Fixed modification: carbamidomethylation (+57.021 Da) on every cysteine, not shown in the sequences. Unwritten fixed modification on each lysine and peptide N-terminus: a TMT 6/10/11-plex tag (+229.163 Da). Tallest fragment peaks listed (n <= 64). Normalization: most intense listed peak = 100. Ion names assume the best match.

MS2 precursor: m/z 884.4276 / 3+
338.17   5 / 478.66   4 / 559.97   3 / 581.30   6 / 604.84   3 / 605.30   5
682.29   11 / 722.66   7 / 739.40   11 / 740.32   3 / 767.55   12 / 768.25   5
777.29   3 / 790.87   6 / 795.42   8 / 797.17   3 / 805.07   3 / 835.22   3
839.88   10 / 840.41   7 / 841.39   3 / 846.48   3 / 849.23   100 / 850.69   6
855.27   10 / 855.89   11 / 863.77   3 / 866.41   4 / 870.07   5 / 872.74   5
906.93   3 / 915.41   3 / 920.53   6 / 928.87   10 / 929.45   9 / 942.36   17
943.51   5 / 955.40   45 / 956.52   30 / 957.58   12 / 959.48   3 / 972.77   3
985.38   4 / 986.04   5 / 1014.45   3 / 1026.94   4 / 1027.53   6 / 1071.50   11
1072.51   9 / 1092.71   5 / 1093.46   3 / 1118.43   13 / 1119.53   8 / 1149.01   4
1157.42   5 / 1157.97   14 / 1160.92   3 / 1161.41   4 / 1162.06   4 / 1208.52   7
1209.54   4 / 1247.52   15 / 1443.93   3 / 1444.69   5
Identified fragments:
* 338.17 = y2
* 581.30 = y5
* 682.29 = y6
* 795.42 = y7
* 942.36 = y8
* 1071.50 = y9
* 1208.52 = y10
* 767.55 = y13^2
* 849.23 = y14^2
* 1014.45 = y17^2
* 1160.92 = y20^2
* 739.40 = b5
* 840.41 = b6
* 955.40 = b7
* 1118.43 = b8
* 790.87 = b12^2
* 855.89 = b13^2
* 928.87 = b14^2
* 985.38 = b15^2
* 1157.97 = b19^2
* 777.29 = y7-H2O
* 839.88 = y14-H2O^2
* 1026.94 = b16-H2O^2
* 740.32 = b5+i
* 841.39 = b6+i
* 943.51 = y8+i
* 956.52 = b7+i
* 1119.53 = b8+i
* 1209.54 = y10+i
Potential peptides: {"THGVDTDYPLDHEFITGGEYR": 0.99}
Modifications: only the fixed ones
Elemental formula: C115[13C]4H172N29[15N]O39
Error: +4.0 ppm
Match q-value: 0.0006
From protein: DNA gyrase subunit B (gyrB, P0AES7)
Precursor neutral mass: 2650.261 Da
Order not fixed by the main ion series: H2-V4, P9-D11, G17-E19, Y20-R21

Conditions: The sample derives from Escherichia coli. The sample: strain: DH5-alpha; material: cell lysate digest; medium: LB broth. Peptides were generated by digestion with trypsin. The mass spectrometer used was Orbitrap Fusion, with CID as the fragmentation method. Fragment m/z values are accurate only to about 0.5.